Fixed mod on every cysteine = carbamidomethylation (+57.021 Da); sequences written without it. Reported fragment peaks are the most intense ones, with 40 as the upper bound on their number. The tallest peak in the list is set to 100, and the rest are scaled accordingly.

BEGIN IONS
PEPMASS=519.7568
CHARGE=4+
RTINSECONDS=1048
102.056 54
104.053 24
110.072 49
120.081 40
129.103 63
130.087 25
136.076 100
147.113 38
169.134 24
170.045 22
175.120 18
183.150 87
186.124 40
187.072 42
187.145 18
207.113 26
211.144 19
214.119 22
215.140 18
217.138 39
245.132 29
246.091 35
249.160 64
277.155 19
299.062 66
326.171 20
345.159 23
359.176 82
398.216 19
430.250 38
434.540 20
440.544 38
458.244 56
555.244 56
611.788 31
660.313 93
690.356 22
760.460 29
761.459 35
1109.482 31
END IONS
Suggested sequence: IMNVIGEPIDECGHINHK (90%)
Mods: only the fixed ones | Monoisotopic mass: 2074.9928 Da | Species: Plasmodium falciparum | Measured neutral mass: 2074.998 Da | Residues whose order the peaks leave open: I1-M2, I5-E7, D10-I15, N16-H17
Fragment annotation:
- immonium E, 102.06
- immonium M, 104.05
- immonium H, 110.07
- y1-H2O, 129.10
- y1-NH3, 130.09
- y1, 147.11
- a2, 217.14
- b2, 245.13
- internal PID, 326.17
- internal MNV, 345.16
- b3, 359.18
- y3, 398.22
- a4, 430.25
- y11³⁺, 440.54
- b4, 458.24
- y9²⁺, 555.24
- y10²⁺, 611.79
- y11²⁺, 660.31
- y9, 1109.48

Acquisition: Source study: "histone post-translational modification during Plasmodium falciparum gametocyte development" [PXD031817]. Sample origin: Plasmodium falciparum 3D7. Sample conditions: strain: 3D7; material: gametocytes; extract: acid-extracted histones, in-gel digest. Digest: trypsin. Run on Q Exactive Plus.